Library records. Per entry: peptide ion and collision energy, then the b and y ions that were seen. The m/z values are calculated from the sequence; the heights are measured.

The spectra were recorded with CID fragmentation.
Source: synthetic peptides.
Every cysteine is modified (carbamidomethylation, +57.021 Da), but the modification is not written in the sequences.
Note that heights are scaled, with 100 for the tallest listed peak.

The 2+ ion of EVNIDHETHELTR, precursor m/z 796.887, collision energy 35
276.167	9	y2
343.161	9	b3
389.251	17	y3
456.245	9	b4
469.714	4	b8^2
511.754	57	y8^2
518.293	17	y4
538.244	4	b9^2
569.268	43	y9^2
571.272	26	b5
602.765	9	b10^2
625.810	22	y10^2
655.352	22	y5
659.307	9	b11^2
682.831	26	y11^2
708.331	13	b6
732.365	74	y12^2
756.400	57	y6
837.374	13	b7
885.442	39	y7
938.421	9	b8
1022.501	100	y8
1137.528	65	y9
1204.523	9	b10
1250.612	9	y10
1317.607	9	b11
1364.655	9	y11
1418.655	9	b12

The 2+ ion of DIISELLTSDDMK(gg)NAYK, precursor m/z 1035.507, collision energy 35
310.176	2	y2
342.202	5	b3
381.213	4	y3
429.234	3	b4
495.256	19	y4
558.277	13	b5
643.788	5	y10^2
671.361	34	b6
700.330	3	y11^2
737.394	16	y5
756.872	7	y12^2
784.445	23	b7
788.382	1	b13^2
821.393	3	y13^2
845.404	1	b14^2
864.909	25	y14^2
868.435	27	y6
880.922	7	b15^2
885.493	18	b8
921.451	17	y15^2
962.454	2	b16^2
972.525	4	b9
977.993	5	y16^2
983.461	23	y7
1087.552	1	b10
1098.488	37	y8
1185.521	79	y9
1202.579	4	b11
1286.568	100	y10
1333.619	4	b12
1399.652	46	y11
1512.736	18	y12
1575.757	7	b13
1641.779	4	y13
1689.800	3	b14
1728.811	5	y14
1760.837	5	b15
1923.900	4	b16

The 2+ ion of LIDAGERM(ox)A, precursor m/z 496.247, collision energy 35
227.175	20	b2
237.090	2	y2
342.202	12	b3
378.206	1	b7^2
383.163	4	y7^2
393.191	5	y3
413.239	11	b4
439.705	5	y8^2
451.724	29	b8^2
470.261	4	b5
522.234	6	y4
579.255	26	y5
599.304	3	b6
650.293	16	y6
755.405	5	b7
765.320	100	y7
878.404	2	y8

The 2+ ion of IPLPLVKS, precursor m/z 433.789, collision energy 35
211.144	23	b2
234.145	4	y2
272.179	3	y5^2
324.228	12	b3
328.721	11	y6^2
333.213	2	y3
377.247	100	y7^2
381.268	2	b7^2
421.281	2	b4
446.297	1	y4
534.365	2	b5
543.350	50	y5
633.433	16	b6
656.434	21	y6
753.487	24	y7
761.528	4	b7

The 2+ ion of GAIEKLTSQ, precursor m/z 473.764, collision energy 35
147.076	7	y1
234.108	42	y2
242.150	15	b3
335.156	9	y3
353.193	2	y6^2
357.213	2	b7^2
371.193	15	b4
400.729	7	b8^2
409.735	100	y7^2
445.253	39	y8^2
448.240	8	y4
499.287	4	b5
576.335	21	y5
612.372	14	b6
705.378	46	y6
713.419	56	b7
800.451	13	b8
818.462	4	y7

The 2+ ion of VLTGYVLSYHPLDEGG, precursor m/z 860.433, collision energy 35
262.103	1	y3
314.207	2	b3
371.229	1	b4
377.130	3	y4
444.198	1	y8^2
490.214	2	y5
534.292	12	b5
544.256	2	y10^2
567.303	2	b10^2
587.267	26	y6
615.830	16	b11^2
633.361	23	b6
672.372	3	b12^2
675.322	7	y12^2
703.833	8	y13^2
724.326	26	y7
729.885	14	b13^2
746.445	50	b7
754.357	29	y14^2
794.406	21	b14^2
810.899	10	y15^2
822.917	28	b15^2
833.477	30	b8
887.389	27	y8
974.421	100	y9
996.540	10	b9
1087.505	52	y10
1133.599	16	b10
1186.574	26	y11
1230.652	1	b11
1343.736	3	b12
1349.637	7	y12
1406.659	9	y13
1458.763	5	b13
1507.706	8	y14